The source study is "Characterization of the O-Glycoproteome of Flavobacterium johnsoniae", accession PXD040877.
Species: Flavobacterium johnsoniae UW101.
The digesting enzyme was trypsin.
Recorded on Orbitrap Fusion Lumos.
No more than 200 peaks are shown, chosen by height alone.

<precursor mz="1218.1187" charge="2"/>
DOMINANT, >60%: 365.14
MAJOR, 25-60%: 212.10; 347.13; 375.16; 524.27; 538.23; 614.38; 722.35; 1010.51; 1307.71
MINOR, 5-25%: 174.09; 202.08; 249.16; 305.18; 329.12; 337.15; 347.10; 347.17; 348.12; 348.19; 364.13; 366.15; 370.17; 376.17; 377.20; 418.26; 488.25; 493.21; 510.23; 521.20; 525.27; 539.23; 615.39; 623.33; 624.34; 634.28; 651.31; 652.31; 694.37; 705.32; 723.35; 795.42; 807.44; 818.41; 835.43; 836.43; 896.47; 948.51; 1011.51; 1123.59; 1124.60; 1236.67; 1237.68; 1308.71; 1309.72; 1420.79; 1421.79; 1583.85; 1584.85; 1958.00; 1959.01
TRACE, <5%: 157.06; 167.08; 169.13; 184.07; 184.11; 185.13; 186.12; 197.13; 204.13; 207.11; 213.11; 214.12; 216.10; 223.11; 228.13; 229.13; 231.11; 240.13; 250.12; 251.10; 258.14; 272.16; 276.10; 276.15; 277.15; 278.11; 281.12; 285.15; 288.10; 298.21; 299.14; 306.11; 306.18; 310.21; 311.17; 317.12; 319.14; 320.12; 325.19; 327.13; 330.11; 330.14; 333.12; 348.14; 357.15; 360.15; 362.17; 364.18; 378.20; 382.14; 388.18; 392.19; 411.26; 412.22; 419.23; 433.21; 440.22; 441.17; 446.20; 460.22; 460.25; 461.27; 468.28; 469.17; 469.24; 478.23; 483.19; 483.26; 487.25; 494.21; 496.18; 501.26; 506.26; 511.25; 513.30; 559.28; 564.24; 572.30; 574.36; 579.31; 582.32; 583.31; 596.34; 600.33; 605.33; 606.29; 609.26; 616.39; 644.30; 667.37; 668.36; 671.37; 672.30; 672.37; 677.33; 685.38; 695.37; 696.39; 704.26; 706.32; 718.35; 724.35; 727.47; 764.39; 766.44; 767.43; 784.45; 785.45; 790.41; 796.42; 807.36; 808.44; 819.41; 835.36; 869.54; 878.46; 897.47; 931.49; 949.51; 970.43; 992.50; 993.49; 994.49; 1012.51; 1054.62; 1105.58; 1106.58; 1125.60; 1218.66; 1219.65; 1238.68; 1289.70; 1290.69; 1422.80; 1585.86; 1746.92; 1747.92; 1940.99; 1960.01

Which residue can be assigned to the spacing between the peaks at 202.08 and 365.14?
Gap of 163.06 observed, consistent with residue mass 163.06 for tyrosine (Y).

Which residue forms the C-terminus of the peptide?
Lysine, i.e. K.

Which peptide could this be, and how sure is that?
NSYLPNYYIALINTTAVFTEK (99%)

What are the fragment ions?
365.14 b3 | 375.16 internal PNY | 212.10 internal PN | 347.13 b3-H2O | 524.27 y4 | 1307.71 y12 | 1010.51 y9 | 538.23 internal PNYY | 722.35 internal PNYYIA | 1123.59 y10 | 202.08 b2 | 651.31 internal PNYYI | 1308.71 y12 iso1 | 1236.67 y11 | 623.33 y5 | 1011.51 y9 iso1 | 366.15 b3 iso1 | 694.37 y6 | 377.20 y3 | 1124.60 y10 iso1 | 1420.79 y13 | 896.47 y8 | 795.42 y7 | 1237.68 y11 iso1 | 1421.79 y13 iso1 | 624.34 y5 iso1 | 1583.85 y14 | 376.17 internal PNY iso1 | 723.35 internal PNYYIA iso1 | 348.12 b3-NH3 | 539.23 internal PNYY iso1 | 525.27 y4 iso1 | 1959.01 y17 iso1 | 1584.85 y14 iso1 | 1958.00 y17 | 337.15 a3 | 174.09 a2 | 652.31 internal PNYYI iso1 | 348.19 internal YIA | 249.16 internal YL-CO | 488.25 internal YLPN | 1309.72 y12 iso2 | 258.14 y2-H2O | 388.18 internal NTTA | 461.27 internal YIAL | 506.26 y4-H2O | 276.15 y2 | 796.42 y7 iso1 | 441.17 internal NYY | 897.47 y8 iso1 | 299.14 internal YY-CO | 478.23 b4 | 993.49 y9-NH3 | 327.13 internal YY | 695.37 y6 iso1 | 1125.60 y10 iso2 | 184.11 internal PN-CO | 511.25 internal YYIA | 277.15 internal YL | 298.21 internal IAL | 325.19 internal LPN | 1422.80 y13 iso2 | 992.50 y9-H2O | 1290.69 y12-NH3 | 278.11 internal NY | 251.10 internal SY | 835.36 b7-NH3 | 184.07 b2-H2O | 1960.01 y17 iso2 | 1746.92 y15 | 1585.86 y14 iso2 | 672.30 b6-NH3 | 1012.51 y9 iso2 | 216.10 internal NT | 348.14 b3-H2O iso1 | 440.22 internal YYI | 1106.58 y10-NH3 | 1747.92 y15 iso1 | 213.11 internal PN iso1 | 228.13 internal IN | 1289.70 y12-H2O | 223.11 internal SY-CO | 1238.68 y11 iso2 | 878.46 y8-H2O | 250.12 internal NY-CO | 994.49 y9-NH3 iso1 | 364.18 internal SYL | 378.20 y3 iso1 | 460.22 b4-H2O | 1940.99 y17-NH3 | 185.13 internal IA | 419.23 internal TAVF | 272.16 internal TAV | 1105.58 y10-H2O | 724.35 internal PNYYIA iso2 | 605.33 y5-H2O

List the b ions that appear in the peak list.
b2, b3 and b4.

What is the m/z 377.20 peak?
That's y3 at m/z 377.20, in other words the last 3 residues (TEK), charge 1+.